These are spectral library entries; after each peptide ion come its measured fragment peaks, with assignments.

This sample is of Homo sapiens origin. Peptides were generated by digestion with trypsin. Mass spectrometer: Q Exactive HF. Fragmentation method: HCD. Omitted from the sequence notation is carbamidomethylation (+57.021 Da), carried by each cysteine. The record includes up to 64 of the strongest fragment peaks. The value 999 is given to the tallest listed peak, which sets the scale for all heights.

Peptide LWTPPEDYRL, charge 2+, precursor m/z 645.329
101.071 60
102.055 61 Imm-E
110.071 121
120.081 221
129.066 53
129.102 113
130.065 188
130.085 31
132.081 48
136.076 58 Imm-Y
141.102 527
147.112 51
153.102 48
159.091 197 Imm-W
170.092 39
171.113 96 int(TP-CO)
173.128 60
175.119 163
181.097 123 int(TP-H2O)
183.148 40
187.086 188
187.144 242
199.107 113 int(TP)
199.181 63
215.139 50
225.122 129
226.118 36
243.133 116
246.090 42
255.146 35
272.177 297 a2
278.150 40
284.161 110
300.170 434 b2
338.182 137
372.177 48
388.683 118
396.697 263 y6++
401.218 42 b3
439.181 121 int(PPED)
445.224 823 y7++
451.266 594 y3
486.742 192 y8-H2O++
558.298 140
566.297 34 y4
679.301 54
695.332 99 y5
776.351 38
790.449 57
792.252 47
792.387 912 y6
805.399 47
818.423 38
835.474 37
860.414 107
889.281 47
889.440 999 y7
918.477 50
919.496 41
946.467 111
990.486 498 y8
1150.517 42
Conf.: 0.99